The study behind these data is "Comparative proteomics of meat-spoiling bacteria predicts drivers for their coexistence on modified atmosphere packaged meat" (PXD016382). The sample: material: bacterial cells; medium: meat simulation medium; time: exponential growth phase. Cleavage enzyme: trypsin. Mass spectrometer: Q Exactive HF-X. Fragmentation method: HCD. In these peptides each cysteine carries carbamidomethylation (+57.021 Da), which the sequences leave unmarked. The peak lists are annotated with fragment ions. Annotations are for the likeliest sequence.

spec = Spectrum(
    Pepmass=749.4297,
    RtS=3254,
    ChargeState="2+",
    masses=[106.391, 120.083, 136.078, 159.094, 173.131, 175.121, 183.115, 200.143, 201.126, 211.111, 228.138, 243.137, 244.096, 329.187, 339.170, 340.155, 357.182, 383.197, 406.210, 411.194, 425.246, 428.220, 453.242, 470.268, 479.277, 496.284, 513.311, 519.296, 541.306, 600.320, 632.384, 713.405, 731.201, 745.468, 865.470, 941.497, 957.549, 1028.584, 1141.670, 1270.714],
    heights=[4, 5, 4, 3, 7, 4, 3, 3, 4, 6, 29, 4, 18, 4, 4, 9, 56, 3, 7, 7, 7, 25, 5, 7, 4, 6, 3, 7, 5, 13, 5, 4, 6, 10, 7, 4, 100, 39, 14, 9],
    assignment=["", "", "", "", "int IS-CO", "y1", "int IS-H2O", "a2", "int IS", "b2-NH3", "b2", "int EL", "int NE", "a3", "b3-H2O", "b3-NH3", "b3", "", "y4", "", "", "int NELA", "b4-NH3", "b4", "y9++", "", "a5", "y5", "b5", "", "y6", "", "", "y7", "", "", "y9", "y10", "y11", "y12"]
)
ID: INELAPDLIISSGR [99%]
Modified residues: none; Precursor mass error: +16.7 ppm; Matched intensity: 84%; Cleavages seen: 9 of 13; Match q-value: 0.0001; Measured neutral mass: 1496.845 Da; Stretches of unproven order: I1-N2, P6-D7, S11-G13